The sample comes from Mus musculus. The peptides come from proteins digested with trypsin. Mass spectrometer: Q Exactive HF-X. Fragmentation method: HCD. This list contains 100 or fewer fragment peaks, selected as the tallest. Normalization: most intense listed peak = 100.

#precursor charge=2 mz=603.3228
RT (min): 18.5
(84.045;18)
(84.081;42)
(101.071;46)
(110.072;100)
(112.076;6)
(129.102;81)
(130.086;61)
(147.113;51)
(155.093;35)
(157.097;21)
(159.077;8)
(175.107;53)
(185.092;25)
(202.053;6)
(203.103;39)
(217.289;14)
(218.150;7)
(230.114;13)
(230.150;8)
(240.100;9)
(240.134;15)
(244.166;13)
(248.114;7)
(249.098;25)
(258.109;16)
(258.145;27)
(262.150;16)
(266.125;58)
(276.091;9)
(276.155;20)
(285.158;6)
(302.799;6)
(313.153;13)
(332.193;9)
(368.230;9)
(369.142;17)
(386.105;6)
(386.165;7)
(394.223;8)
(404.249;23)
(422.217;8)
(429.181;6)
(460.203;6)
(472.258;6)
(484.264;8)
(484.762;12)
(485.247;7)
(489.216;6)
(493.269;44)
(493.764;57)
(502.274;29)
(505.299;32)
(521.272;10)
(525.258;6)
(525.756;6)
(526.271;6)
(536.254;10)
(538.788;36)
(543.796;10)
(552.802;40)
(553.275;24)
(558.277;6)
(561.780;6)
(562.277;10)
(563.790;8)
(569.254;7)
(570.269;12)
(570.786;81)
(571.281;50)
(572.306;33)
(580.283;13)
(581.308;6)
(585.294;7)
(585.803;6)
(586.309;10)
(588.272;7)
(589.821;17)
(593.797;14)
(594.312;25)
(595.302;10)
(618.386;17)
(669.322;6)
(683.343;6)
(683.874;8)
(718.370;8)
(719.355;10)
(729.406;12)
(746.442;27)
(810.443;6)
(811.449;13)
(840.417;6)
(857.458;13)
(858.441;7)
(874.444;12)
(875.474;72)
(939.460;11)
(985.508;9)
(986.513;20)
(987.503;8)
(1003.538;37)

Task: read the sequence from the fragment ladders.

The precursor is at m/z 603.3228, its charge is 2+, and its neutral mass is 1204.631 Da.

y ladder (C-terminus first), start = water + proton (19.018):
y1 147.113: +128.095 = K
y2 276.155: +129.042 = E
y3 404.249: +128.094 = K
y4 505.299: +101.050 = T
y5 618.386: +113.087 = L/I
y6 746.442: +128.056 = Q
y7 875.474: +129.032 = E
y8 1003.538: +128.064 = Q
From the final y ion to the full peptide (MH+): 202.10 = tentatively T + T

The b series goes from the N-terminus, and its starting value is a proton (1.007):
b2 203.103: +202.096 = a gap that may be A + M, or C + V, or T + T (this step gives no order)
b4 460.203: +257.100 = a gap that may be A + W, or E + Q (this step gives no order)

Reading, N- to C-terminus: {202.096}QEQLTKEK (unresolved stretches are given as masses). Read L as L or I.

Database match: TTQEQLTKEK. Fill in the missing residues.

202.096 Da is TT, whose residues add up to 202.095.
Total: 1204.630 Da calculated, 1204.631 Da from the precursor.

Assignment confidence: 0.99
Ion assignments: imm(E-H2O) = 84.045 | imm(K-NH3) = 84.081 | imm(Q) = 101.071 | y1-H2O = 129.102 | y1-NH3 = 130.086 | y1 = 147.113 | a2 = 175.107 | b2-H2O = 185.092 | b2 = 203.103 | y2-H2O = 258.145 | y2 = 276.155 | b3-H2O = 313.153 | QEQ internal = 386.165 | y3 = 404.249 | b4 = 460.203 | y8-H2O²⁺ = 493.269 | y8-NH3²⁺ = 493.764 | y8²⁺ = 502.274 | y4 = 505.299 | b9-H2O²⁺ = 521.272 | y9-H2O²⁺ = 543.796 | y9²⁺ = 552.802 | precursor-H2O²⁺ = 594.312 | y5 = 618.386 | b6-H2O = 683.343 | y6-NH3 = 729.406 | y6 = 746.442 | y7 = 875.474 | y8-NH3 = 986.513 | y8 = 1003.538